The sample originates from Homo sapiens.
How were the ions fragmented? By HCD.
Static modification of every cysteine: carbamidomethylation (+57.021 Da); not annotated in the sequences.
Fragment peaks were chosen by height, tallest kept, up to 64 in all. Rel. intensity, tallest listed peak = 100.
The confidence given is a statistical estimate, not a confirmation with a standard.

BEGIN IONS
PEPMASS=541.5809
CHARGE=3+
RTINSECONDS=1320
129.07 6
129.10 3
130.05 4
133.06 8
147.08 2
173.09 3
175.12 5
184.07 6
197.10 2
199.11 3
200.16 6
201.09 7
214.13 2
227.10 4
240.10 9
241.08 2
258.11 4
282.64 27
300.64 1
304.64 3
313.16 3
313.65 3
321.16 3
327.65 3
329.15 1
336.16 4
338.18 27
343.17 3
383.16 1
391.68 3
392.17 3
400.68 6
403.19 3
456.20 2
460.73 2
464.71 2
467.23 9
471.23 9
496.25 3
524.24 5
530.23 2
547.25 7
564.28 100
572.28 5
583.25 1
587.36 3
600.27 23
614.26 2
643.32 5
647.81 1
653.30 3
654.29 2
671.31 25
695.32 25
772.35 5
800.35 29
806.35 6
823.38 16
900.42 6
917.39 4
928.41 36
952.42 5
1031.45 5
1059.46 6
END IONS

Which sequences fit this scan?
GREQEAEQMPEYR
Certainty: almost certain, 99%

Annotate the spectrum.
ion	m/z
y4	564.28
b8	928.41
b7	800.35
y4++	282.64
y2	338.18
y5	695.32
b6	671.31
b5	600.27
y6	823.38
y3	467.23
b4	471.23
internal EQ-H2O	240.10
y4-NH3	547.25
internal EA	201.09
b9	1059.46
b7++	400.68
a8	900.42
y6-NH3	806.35
y1	175.12
a9	1031.45
a5	572.28
a6	643.32
y7	952.42
internal PE	227.10
b6++	336.16
internal EQ	258.11
y2-NH3	321.16
b7-H2O++	391.68
y6-H2O++	403.19
b3	343.17
internal EA-CO	173.09
b6-NH3++	327.65
b7-NH3++	392.17
internal PE-CO	199.11
b6-H2O	653.30
b6-NH3	654.29
b9++	530.23
b2	214.13
b8++	464.71
b2-NH3	197.10
b5++	300.64
b5-NH3	583.25
internal QEA	329.15

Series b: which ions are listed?
b2, b3, b4, b5, b6, b7, b8 and b9.